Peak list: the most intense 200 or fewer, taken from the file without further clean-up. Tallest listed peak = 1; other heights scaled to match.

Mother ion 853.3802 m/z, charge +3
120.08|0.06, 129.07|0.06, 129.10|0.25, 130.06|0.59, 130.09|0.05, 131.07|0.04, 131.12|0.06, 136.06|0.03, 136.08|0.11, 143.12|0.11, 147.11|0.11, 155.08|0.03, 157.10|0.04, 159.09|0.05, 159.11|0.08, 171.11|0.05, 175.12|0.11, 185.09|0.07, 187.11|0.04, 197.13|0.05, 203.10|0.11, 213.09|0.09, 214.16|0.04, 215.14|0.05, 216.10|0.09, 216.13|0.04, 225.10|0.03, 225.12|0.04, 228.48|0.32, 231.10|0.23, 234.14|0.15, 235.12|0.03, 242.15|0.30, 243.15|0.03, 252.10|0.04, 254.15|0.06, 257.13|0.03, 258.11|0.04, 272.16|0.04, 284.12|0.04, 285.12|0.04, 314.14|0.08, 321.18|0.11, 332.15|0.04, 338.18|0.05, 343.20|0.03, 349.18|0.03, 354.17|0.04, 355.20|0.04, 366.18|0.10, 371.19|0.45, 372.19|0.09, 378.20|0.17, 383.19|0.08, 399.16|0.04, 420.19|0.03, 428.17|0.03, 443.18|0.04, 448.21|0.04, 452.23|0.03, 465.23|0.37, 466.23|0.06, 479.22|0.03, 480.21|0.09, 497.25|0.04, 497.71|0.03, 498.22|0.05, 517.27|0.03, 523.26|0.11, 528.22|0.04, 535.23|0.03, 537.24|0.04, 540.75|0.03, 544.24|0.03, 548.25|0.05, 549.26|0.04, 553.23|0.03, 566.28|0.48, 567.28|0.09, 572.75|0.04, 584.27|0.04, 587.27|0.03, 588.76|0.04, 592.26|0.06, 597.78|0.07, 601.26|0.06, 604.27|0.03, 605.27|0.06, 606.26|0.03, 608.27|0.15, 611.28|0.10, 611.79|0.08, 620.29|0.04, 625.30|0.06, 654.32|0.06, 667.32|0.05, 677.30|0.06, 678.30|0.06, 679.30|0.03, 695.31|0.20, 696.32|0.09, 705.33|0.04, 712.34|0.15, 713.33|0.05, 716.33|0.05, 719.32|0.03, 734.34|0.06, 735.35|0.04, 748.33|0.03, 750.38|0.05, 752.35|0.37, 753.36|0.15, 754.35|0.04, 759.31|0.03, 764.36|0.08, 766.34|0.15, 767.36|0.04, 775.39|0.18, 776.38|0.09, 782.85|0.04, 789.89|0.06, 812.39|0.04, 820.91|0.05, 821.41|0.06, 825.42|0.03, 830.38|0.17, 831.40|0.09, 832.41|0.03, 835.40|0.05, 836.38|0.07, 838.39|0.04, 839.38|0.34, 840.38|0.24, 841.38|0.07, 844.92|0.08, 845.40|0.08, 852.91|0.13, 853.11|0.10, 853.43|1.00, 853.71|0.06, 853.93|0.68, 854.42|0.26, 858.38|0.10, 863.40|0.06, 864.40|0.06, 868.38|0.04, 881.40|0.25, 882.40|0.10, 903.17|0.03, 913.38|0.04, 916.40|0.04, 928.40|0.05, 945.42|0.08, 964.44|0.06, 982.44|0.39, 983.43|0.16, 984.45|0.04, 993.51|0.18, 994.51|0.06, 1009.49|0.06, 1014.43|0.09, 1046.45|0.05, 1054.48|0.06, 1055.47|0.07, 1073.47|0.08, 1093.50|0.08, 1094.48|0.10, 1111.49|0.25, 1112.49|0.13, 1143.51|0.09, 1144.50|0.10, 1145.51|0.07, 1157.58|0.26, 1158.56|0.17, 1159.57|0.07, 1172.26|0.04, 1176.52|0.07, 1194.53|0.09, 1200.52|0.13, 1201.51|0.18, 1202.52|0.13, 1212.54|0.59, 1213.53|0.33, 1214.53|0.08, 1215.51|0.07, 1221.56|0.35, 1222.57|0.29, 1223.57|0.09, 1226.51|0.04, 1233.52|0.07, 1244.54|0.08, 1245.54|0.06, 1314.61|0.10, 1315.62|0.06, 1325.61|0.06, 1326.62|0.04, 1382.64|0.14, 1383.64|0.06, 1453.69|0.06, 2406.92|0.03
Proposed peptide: no reliable match
Observed mass: 2557.119 Da

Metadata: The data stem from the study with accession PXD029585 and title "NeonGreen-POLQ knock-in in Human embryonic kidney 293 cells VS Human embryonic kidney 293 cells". This one is from Homo sapiens. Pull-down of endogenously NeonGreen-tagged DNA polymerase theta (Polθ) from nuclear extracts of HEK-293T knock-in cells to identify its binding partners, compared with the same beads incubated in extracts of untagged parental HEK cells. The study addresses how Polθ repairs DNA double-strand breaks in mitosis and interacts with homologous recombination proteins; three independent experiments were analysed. Conditions of this sample: strain: HEK-293T; material: nuclear extract; extract: mNeonGreen-Trap immunoprecipitation. Digestion was done with trypsin. Instrument: Orbitrap Exploris 480 (fragmentation by HCD).